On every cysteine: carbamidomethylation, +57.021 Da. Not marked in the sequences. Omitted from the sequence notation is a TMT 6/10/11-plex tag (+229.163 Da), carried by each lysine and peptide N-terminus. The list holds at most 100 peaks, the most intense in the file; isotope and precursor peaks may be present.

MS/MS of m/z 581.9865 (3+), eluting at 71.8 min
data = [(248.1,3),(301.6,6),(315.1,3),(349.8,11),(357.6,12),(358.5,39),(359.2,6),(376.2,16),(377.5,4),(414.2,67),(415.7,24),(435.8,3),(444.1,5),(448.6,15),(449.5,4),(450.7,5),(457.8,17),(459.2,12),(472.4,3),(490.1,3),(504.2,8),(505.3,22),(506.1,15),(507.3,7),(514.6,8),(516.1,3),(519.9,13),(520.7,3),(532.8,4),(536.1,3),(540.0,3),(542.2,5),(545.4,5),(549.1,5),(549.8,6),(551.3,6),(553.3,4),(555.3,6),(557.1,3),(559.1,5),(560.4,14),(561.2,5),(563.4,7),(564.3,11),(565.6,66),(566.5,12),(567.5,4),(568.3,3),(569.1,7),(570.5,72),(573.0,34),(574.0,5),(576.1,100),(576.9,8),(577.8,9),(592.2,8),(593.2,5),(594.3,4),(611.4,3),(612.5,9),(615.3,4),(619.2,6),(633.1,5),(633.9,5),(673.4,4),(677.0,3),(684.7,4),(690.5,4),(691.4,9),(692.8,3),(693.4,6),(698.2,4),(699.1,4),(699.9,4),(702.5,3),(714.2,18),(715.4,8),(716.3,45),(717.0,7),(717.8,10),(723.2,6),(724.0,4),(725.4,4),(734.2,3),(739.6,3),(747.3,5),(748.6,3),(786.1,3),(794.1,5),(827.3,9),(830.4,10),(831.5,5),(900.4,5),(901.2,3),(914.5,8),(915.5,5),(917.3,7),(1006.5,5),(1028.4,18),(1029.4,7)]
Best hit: APGCVLSNPDQK [0.99]
Elemental formula: C69[13C]8H128N18[15N]2O23S
Theoretical neutral mass: 1742.9391 Da
Precursor error: -0.8 ppm
Share of listed intensity explained: 49%
Bonds covered: 8 of 11
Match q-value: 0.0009
Order not shown by the fragments: A1-C4
Identified fragments: {"376.2": "y1", "504.2": "y2", "619.2": "y3", "716.3": "y4", "358.5": "y4^2", "830.4": "y5", "415.7": "y5^2", "917.3": "y6", "459.2": "y6^2", "565.6": "y8^2", "615.3": "b4", "714.2": "b5", "357.6": "b5^2", "827.3": "b6", "414.2": "b6^2", "457.8": "b7^2", "1028.4": "b8", "514.6": "b8^2", "448.6": "b7-H2O^2", "576.1": "precursor-H2O^3", "715.4": "b5 iso1", "831.5": "y5 iso1", "1029.4": "b8 iso1"}

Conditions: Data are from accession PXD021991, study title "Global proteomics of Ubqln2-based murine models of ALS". Organisms in this study: Homo sapiens and Mus musculus. Recorded for this sample: material: hippocampus; tmt channels: Ubqln2 knockout and wild type littermates mixed; method: TMT10-plex SPS-MS3, Orbitrap Fusion; fraction: 6. Digestion protease: trypsin. Peptide fragmentation: CID. Low-resolution MS/MS; allow 0.5 m/z on fragment masses.